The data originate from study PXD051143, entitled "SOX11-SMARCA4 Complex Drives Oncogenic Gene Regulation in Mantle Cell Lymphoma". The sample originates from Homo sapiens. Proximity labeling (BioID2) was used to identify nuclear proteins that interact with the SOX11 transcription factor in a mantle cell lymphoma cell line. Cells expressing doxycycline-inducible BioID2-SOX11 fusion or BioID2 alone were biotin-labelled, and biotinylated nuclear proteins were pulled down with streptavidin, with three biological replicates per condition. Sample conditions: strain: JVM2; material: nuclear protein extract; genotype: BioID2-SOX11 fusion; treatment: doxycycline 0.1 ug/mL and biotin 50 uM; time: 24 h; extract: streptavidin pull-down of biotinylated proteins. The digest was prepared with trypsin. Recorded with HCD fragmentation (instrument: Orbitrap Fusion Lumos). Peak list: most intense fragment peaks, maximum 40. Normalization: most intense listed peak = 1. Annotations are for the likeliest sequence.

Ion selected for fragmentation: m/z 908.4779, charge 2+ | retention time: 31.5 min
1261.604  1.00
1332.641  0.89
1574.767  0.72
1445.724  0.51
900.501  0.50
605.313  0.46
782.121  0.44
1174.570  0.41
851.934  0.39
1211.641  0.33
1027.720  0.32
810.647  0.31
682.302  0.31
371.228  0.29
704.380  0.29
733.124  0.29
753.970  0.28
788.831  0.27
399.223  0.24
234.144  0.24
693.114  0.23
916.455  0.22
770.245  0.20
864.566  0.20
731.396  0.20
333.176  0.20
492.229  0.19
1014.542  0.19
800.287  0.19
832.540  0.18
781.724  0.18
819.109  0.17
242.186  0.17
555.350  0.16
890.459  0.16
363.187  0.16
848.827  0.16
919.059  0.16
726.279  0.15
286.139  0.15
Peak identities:
y2 234.144
b2 242.186
y3 363.187
b3 371.228
y4 492.229
b5 555.350
y5 605.313
y6 704.380
y15 2+ 851.934
y8 900.501
b8 916.455
y9 1014.542
y10 1174.570
b11 1211.641
y11 1261.604
y12 1332.641
y13 1445.724
y14 1574.767
First choice: IKELASC(+57.02)NPVVLEESK
Match probability: 0.99
PTMs: carbamidomethylation on C7
Elemental formula: C78H134N20O27S
Theoretical neutral mass: 1814.9448 Da
Mass error: -2.0 ppm
Source protein: Chromodomain Y-like protein (CDYL, Q9Y232)
Residues: 537-552
Organism: Homo sapiens
Observed mass: 1814.941 Da
Residues the ladder does not order: P9-V10, S15-K16